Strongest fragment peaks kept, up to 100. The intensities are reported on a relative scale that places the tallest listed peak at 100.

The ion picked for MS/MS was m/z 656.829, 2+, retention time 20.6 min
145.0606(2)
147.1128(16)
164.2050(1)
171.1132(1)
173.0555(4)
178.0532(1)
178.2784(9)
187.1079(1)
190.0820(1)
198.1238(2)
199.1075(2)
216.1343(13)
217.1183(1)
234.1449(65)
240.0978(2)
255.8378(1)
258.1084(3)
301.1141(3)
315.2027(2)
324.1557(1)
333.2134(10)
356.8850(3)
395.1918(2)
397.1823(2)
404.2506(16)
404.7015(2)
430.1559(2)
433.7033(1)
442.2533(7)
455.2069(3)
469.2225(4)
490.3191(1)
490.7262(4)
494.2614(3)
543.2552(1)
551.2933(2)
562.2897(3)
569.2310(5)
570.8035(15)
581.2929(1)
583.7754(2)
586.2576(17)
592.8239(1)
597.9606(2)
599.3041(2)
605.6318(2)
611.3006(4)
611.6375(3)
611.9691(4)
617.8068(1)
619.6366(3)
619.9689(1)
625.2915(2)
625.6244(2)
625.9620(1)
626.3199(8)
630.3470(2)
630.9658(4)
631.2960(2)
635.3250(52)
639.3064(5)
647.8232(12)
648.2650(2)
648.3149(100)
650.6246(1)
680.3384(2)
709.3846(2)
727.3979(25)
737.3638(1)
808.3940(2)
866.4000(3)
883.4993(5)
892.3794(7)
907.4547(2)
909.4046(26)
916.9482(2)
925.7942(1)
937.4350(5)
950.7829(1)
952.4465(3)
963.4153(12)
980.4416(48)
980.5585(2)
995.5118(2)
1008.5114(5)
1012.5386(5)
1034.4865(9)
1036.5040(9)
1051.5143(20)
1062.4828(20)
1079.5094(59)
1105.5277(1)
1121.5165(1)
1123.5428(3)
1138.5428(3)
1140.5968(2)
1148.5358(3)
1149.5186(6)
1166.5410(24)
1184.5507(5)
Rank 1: (carb)-EQERPPEAVSK
Match confidence: high, 90%
PTMs: carbamylation on the N-terminus
Calculated mass: 1311.6419 Da
Matched intensity: 76%
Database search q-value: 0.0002
Neutral mass: 1311.643 Da
Residues the ladder does not order: P6-E7
Identified fragments: 648.3149 (p-17^2); 234.1449 (y(2)); 1079.5094 (b(9)); 980.4416 (b(8)); 909.4046 (b(7)); 727.3979 (y(7)); 1166.5410 (b(10)); 1051.5143 (a(9)); 1062.4828 (b(9)-17); 586.2576 (b(4)); 147.1128 (y(1)); 404.2506 (y(4)); 570.8035 (y(10)^2); 216.1343 (y(2)-18); 963.4153 (b(8)-17); 647.8232 (p-18^2); 333.2134 (y(3)); 892.3794 (b(7)-17); 442.2533 (y(8)^2); 1149.5186 (b(10)-17); 883.4993 (y(8)); 1012.5386 (y(9)); 569.2310 (b(4)-17); 490.7262 (b(8)^2); 173.0555 (b(1)); 1148.5358 (b(10)-18); 455.2069 (b(7)^2); 301.1141 (b(2)); 1138.5428 (a(10)); 494.2614 (PPEAV internal); 258.1084 (QE internal); 952.4465 (a(8)); 562.2897 (y(10)-17^2); 1140.5968 (y(10)); 709.3846 (y(7)-18); 395.1918 (PPEA internal); 583.7754 (b(10)^2); 145.0606 (a(1)); 630.3470 (y(6)); 240.0978 (QE-18 internal); 995.5118 (y(9)-17); 315.2027 (y(3)-18); 430.1559 (b(3)); 217.1183 (y(2)-17); 581.2929 (PPEAVS internal); 171.1132 (AV internal); 324.1557 (PPE internal); 187.1079 (VS internal)

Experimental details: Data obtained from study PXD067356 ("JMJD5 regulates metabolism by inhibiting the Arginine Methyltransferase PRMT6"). Species listed for the study: Homo sapiens and Mus musculus. Recorded for this sample: genotype: JMJD5 wild type. Digestion protease: trypsin. The instrument was Orbitrap Fusion Lumos, and the fragmentation method was HCD.